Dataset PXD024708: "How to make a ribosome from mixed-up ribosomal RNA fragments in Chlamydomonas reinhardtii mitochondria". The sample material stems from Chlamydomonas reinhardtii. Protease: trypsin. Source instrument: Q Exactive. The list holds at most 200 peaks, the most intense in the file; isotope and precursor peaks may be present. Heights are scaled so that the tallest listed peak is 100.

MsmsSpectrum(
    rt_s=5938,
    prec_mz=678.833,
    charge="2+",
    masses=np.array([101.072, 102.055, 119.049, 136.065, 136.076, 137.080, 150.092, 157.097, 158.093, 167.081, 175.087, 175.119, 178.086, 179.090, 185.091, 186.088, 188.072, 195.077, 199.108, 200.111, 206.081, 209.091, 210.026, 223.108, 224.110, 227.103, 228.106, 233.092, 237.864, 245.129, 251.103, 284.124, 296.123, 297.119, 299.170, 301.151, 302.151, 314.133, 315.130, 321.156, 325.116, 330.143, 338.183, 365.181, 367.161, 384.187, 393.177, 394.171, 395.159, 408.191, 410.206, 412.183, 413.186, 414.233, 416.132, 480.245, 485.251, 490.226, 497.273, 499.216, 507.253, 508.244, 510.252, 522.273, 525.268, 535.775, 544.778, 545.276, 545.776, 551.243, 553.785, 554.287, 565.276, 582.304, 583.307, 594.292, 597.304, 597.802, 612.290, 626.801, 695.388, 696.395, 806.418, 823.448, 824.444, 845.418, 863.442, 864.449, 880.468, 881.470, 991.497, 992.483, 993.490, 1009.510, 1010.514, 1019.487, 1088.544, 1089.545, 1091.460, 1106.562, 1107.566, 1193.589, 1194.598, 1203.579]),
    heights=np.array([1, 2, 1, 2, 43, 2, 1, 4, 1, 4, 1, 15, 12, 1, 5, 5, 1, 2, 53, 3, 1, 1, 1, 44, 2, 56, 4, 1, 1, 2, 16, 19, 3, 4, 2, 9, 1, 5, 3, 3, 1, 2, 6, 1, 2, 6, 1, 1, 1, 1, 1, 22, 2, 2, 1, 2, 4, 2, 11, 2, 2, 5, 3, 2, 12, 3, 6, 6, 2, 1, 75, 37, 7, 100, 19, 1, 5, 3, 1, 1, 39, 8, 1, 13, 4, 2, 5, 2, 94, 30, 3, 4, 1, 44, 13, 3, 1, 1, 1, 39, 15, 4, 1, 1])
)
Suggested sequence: YSPEGQLPFYR
Confidence: 0.99
Modifications: none; Monoisotopic mass: 1355.6510 Da; Backbone bonds with an ion: 10 of 10; From protein: Uncharacterized protein (CHLRE_07g348850v5, A0A2K3DL58); Protein positions: 170-180; Protein's organism: Chlamydomonas reinhardtii
Fragment annotation:
  101.072 imm Q
  102.055 imm E
  136.076 imm Y
  137.080 imm Y+i
  157.097 int(SP-CO)
  158.093 y1-NH3
  167.081 int(SP-H2O)
  175.119 y1
  185.091 int(SP)
  186.088 int(GQ)
  199.108 int(PE-CO)
  200.111 int(PE-CO)+i
  209.091 int(PE-H2O)
  223.108 a2
  224.110 a2+i
  227.103 int(PE)
  228.106 int(PE)+i
  233.092 b2-H2O
  245.129 int(PF)
  251.103 b2
  284.124 int(PEG)
  296.123 int(SPE-H2O)
  297.119 int(EGQ-H2O)
  299.170 int(GQL)
  314.133 int(SPE)
  315.130 int(EGQ)
  321.156 y2-NH3
  330.143 b3-H2O
  338.183 y2
  408.191 int(PFY)
  412.183 int(PEGQ)
  413.186 int(PEGQ)+i
  485.251 y3
  525.268 int(PEGQL)
  544.778 y9-H2O^2
  545.276 y9-NH3^2
  545.776 y9-NH3^2+i
  553.785 y9^2
  554.287 y9^2+i
  565.276 y4-NH3
  582.304 y4
  583.307 y4+i
  597.304 y10^2
  597.802 y10^2+i
  695.388 y5
  696.395 y5+i
  806.418 y6-NH3
  823.448 y6
  824.444 y6+i
  863.442 y7-NH3
  864.449 y7-NH3+i
  880.468 y7
  881.470 y7+i
  991.497 y8-H2O
  992.483 y8-NH3
  993.490 y8-NH3+i
  1009.510 y8
  1010.514 y8+i
  1019.487 b9
  1088.544 y9-H2O
  1089.545 y9-NH3
  1106.562 y9
  1107.566 y9+i
  1193.589 y10
  1194.598 y10+i